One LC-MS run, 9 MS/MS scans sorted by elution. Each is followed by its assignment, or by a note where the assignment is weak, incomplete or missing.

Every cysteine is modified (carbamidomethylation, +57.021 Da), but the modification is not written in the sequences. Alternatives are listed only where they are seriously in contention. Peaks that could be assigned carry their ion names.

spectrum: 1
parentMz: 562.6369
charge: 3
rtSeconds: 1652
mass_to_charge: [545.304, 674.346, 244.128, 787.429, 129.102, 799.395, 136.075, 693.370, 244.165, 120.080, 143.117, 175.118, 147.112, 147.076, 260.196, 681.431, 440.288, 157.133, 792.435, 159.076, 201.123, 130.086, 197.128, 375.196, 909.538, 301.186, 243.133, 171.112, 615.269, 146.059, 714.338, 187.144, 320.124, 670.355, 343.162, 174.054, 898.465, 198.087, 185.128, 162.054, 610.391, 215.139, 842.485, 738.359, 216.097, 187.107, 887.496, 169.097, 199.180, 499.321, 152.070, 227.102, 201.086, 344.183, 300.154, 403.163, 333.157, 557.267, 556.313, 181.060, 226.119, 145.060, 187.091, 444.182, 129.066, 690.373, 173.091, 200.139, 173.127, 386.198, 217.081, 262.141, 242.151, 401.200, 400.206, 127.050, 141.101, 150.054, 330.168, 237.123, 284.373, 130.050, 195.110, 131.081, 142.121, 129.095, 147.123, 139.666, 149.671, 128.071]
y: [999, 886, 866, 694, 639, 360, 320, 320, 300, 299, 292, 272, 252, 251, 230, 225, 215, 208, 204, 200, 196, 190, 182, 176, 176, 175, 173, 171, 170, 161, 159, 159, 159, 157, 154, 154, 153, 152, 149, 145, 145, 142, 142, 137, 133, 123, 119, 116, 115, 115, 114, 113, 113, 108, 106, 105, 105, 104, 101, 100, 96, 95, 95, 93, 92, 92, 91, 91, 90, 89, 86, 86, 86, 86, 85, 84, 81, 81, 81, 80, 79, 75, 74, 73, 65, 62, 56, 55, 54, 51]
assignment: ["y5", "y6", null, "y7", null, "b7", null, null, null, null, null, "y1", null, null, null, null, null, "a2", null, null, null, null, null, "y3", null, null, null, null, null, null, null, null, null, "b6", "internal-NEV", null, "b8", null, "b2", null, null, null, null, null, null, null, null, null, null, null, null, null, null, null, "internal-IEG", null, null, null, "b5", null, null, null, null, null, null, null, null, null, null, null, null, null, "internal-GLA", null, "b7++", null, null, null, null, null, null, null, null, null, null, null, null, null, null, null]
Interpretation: ALKENNEVIEGLAER at M+1
Match probability: 0.99
Monoisotopic mass: 1683.8792 Da; Organism: Pseudoramibacter alactolyticus

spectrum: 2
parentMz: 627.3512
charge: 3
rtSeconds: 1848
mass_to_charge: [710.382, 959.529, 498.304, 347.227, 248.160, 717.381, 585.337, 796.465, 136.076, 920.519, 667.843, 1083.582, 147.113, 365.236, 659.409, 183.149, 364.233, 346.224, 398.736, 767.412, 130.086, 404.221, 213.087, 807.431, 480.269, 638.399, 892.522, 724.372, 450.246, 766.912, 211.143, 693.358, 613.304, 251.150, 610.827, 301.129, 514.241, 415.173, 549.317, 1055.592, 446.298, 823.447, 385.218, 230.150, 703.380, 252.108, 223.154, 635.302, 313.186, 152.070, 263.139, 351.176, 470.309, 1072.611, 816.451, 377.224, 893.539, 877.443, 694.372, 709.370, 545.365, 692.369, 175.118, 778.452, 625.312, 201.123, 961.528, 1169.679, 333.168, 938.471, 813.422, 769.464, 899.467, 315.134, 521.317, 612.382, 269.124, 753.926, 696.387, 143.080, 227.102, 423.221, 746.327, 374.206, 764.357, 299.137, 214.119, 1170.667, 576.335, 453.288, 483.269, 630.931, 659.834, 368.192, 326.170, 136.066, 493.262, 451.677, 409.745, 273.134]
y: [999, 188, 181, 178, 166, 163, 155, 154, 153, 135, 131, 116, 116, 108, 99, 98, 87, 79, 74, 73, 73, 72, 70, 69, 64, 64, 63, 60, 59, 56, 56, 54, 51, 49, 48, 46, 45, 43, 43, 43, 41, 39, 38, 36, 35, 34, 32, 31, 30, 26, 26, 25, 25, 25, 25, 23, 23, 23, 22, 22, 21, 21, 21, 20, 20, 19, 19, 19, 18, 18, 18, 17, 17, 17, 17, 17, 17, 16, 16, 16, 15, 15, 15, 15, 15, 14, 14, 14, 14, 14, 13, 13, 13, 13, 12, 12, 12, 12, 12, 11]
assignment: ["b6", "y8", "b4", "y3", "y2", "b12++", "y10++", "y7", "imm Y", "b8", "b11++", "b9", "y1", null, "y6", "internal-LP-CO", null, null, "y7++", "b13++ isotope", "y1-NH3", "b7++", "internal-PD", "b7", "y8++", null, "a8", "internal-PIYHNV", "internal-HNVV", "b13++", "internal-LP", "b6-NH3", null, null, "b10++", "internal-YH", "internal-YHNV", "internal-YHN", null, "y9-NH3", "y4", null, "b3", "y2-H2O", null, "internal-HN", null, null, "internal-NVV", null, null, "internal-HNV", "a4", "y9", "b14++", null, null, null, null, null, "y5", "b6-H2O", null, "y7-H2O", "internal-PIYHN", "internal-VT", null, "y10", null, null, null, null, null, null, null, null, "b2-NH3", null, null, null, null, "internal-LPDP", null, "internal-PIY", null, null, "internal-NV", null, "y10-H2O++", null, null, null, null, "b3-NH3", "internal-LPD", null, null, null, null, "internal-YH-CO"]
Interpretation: REVLPDPIYHNVVVTK at M+1
Match probability: 0.99
Monoisotopic mass: 1878.0363 Da; Organism: Pseudoramibacter alactolyticus

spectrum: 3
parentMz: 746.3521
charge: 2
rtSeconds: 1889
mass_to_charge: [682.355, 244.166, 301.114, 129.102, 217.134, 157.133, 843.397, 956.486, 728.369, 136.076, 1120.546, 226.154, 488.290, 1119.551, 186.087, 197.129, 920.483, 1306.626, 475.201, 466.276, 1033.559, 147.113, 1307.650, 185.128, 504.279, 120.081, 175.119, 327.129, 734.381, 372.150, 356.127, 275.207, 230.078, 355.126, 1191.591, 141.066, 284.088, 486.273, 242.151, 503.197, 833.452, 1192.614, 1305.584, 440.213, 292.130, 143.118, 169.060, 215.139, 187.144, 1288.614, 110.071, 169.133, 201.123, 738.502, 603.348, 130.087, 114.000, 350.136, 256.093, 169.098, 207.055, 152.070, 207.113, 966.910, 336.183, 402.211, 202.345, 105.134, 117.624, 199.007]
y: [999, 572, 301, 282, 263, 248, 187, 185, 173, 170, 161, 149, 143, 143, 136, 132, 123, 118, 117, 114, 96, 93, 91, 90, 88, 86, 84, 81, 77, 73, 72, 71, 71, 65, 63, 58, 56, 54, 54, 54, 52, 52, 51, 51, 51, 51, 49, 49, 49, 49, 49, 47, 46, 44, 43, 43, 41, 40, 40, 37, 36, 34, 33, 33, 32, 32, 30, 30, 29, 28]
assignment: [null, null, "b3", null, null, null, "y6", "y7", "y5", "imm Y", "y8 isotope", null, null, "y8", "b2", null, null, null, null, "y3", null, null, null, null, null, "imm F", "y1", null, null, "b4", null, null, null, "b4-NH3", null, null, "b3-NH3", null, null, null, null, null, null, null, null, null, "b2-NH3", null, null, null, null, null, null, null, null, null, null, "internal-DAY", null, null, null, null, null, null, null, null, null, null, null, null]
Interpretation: ANDAYLDFDKYR at M+1
Match probability: 0.99
Monoisotopic mass: 1489.6838 Da; Organism: Pseudoramibacter alactolyticus

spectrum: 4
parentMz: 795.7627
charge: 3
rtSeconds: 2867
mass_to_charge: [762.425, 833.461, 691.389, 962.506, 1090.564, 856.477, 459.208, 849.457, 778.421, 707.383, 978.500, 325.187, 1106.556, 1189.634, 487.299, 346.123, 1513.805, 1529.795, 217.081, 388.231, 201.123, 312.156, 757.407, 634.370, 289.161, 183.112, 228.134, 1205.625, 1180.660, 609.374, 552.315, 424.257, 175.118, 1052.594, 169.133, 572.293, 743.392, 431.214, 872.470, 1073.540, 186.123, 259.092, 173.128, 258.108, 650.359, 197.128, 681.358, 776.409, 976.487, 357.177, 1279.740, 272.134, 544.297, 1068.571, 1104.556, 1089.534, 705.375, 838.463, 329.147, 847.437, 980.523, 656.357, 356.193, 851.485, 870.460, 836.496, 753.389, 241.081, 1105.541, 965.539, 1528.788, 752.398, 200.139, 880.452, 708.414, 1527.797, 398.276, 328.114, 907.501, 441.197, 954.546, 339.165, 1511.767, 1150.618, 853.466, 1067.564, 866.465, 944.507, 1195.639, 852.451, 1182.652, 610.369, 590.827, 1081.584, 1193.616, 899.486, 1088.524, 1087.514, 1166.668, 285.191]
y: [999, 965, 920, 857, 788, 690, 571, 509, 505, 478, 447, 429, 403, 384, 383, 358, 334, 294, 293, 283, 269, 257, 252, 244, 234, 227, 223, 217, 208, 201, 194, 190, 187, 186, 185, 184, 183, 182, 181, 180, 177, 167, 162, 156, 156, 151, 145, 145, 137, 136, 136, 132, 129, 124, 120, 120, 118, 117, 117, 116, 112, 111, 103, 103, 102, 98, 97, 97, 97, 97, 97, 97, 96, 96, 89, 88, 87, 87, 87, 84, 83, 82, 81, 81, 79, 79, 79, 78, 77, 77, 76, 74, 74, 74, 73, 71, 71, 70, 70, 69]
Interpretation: not identified

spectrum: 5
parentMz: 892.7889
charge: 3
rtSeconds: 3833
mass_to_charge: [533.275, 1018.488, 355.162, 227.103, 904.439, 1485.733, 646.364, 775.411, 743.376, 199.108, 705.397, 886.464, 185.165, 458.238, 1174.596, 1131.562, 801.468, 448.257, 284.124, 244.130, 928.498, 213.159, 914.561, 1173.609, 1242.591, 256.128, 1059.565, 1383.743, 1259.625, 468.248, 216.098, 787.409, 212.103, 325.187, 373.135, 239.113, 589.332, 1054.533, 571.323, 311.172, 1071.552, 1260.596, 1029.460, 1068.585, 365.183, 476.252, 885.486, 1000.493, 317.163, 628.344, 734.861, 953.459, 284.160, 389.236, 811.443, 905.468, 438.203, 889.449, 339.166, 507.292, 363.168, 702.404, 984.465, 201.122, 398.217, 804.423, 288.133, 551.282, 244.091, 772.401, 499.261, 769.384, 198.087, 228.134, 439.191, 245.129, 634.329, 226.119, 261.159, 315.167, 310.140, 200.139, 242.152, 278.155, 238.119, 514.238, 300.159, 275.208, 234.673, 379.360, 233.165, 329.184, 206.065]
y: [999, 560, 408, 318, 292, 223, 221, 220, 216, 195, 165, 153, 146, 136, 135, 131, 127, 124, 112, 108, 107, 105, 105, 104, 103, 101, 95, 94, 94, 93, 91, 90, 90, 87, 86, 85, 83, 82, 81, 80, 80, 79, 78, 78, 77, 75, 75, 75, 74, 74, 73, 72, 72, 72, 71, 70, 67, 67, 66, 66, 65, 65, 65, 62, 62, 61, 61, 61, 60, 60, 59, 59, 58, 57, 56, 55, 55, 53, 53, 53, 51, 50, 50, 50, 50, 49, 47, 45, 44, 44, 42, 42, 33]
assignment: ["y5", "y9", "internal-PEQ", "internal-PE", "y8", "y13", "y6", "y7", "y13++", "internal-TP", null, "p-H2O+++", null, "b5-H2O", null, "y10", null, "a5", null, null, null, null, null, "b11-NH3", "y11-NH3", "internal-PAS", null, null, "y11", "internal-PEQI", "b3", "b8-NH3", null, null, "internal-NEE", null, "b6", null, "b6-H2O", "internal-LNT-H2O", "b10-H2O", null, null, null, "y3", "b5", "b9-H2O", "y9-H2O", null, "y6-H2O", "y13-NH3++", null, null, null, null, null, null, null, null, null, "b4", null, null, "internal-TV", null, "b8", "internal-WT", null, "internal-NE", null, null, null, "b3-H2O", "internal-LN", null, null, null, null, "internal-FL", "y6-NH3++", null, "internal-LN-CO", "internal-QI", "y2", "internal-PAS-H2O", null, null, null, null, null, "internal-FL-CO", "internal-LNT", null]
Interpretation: GGTFLLNTVWTPEQINEELPASMK at M+1
Match probability: 0.99
Monoisotopic mass: 2674.3313 Da; Organism: Pseudoramibacter alactolyticus

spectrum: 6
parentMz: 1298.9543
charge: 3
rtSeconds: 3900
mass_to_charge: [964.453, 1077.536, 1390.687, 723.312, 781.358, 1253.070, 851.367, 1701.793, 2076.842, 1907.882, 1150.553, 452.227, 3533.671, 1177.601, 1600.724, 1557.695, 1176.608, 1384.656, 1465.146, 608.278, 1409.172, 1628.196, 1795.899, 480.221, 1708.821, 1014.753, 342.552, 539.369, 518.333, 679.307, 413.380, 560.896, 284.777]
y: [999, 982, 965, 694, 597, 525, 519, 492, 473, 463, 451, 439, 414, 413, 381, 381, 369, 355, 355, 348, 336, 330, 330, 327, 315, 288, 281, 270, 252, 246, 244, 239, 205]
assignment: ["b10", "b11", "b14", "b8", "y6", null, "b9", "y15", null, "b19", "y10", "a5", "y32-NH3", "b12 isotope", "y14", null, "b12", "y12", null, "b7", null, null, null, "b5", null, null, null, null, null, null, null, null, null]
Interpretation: AAAEHGADQLIVVDGPEYAHFTTDAYANAICEMLTK at M+2
Match probability: 0.90
Monoisotopic mass: 3891.8084 Da; Organism: Pseudoramibacter alactolyticus

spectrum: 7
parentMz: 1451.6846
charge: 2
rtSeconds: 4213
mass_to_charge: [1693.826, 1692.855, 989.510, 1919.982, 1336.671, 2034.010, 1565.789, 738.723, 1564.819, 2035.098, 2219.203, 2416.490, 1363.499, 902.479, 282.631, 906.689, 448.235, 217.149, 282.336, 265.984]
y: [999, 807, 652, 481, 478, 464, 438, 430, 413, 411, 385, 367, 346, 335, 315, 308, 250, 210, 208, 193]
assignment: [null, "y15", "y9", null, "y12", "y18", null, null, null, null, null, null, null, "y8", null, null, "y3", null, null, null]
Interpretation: TGLSM(+15.99)DDMDLIELNEAFSAQALACIR at M+2
Match probability: 0.25
Could also be: TGLSM(+15.99)DDMDLIELN(+0.98)EAFSAQALACIR at M+1 [0.15]; TGLSMDDM(+15.99)DLIELNEAFSAQALACIR at M+2 [0.15]

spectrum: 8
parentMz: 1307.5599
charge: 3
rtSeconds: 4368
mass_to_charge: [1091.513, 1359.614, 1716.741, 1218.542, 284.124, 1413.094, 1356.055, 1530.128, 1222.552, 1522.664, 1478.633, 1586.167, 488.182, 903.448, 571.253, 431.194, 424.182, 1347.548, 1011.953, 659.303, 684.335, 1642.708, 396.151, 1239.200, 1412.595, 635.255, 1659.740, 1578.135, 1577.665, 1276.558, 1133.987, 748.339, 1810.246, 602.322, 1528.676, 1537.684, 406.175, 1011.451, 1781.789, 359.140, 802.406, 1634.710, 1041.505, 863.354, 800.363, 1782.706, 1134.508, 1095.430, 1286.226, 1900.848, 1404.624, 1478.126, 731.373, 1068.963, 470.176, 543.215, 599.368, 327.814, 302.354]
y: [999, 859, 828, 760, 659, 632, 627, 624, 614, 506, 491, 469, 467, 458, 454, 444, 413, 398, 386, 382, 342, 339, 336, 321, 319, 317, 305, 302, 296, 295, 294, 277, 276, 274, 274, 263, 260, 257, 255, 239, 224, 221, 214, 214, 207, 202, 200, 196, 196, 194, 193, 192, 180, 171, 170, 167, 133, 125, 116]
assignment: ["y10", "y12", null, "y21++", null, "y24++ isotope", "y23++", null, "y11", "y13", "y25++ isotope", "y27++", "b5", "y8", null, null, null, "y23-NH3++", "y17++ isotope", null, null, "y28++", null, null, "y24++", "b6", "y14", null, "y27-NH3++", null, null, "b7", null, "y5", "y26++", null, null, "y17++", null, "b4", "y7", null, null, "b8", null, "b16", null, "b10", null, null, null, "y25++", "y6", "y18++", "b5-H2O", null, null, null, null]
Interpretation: MGP(+15.99)GEFLDTMICDGLEDTFNHYHMGMTAENIAER at M+2
Match probability: 0.70
Could also be: M(+15.99)GPGEFLDTMICDGLEDTFNHYHMGMTAENIAER at M+2 [0.30]
The doubt is over which residue is modified.
Organism: Pseudoramibacter alactolyticus

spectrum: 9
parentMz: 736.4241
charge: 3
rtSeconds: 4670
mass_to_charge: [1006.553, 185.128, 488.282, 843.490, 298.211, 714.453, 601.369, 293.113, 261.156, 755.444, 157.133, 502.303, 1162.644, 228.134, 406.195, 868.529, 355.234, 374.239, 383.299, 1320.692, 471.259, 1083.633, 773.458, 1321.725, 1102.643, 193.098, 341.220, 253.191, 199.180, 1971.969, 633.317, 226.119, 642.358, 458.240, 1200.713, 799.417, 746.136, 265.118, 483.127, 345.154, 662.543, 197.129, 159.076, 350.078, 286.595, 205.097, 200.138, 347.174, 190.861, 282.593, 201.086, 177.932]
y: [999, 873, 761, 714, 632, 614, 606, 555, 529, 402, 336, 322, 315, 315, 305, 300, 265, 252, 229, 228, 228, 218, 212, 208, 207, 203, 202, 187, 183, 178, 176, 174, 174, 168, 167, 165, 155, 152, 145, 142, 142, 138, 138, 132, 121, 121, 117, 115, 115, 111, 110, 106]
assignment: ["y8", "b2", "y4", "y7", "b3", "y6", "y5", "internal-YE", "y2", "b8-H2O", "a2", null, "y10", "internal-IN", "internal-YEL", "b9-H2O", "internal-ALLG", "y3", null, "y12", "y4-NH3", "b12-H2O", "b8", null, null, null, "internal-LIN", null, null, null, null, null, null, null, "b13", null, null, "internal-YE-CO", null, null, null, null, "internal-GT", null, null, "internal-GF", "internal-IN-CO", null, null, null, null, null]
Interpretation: IALLGFGTIGTGVYELINLNK at M+1
Match probability: 0.99
Monoisotopic mass: 2205.2409 Da; Organism: Pseudoramibacter alactolyticus

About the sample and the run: The study covers Anaerostipes caccae and Pseudoramibacter alactolyticus. The protease used was trypsin. MS2 spectra: HCD, acquired on Q Exactive.